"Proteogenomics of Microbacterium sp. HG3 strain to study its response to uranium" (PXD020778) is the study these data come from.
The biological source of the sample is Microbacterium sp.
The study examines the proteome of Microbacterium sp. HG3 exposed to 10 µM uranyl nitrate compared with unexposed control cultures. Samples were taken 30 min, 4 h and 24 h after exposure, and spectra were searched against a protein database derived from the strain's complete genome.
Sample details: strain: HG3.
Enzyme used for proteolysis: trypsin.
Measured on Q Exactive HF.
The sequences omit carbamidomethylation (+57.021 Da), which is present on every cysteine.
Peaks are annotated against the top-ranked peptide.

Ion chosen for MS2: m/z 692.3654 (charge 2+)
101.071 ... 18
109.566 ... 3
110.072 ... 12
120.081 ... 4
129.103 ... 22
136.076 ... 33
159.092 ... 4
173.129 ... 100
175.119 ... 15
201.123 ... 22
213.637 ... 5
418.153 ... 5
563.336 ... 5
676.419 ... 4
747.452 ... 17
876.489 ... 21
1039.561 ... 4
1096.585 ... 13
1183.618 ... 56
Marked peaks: [(101.07, "Imm-Q"), (120.08, "Imm-F"), (136.08, "Imm-Y"), (173.13, "a2"), (175.12, "y1"), (201.12, "b2"), (563.34, "y4"), (676.42, "y5"), (747.45, "y6"), (876.49, "y7"), (1039.56, "y8"), (1096.59, "y9"), (1183.62, "y10")]
Leading candidate: TVSGYEALQFIR
Conf.: 99%
PTMs: none | Calculated monoisotopic mass: 1382.7194 Da | Error: -2.3 ppm | Intensity explained: 86% | Bond coverage: 8 of 11 | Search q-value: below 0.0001 | Measured neutral mass: 1382.716 Da | Order not fixed by the main ion series: T1-V2, Q9-I11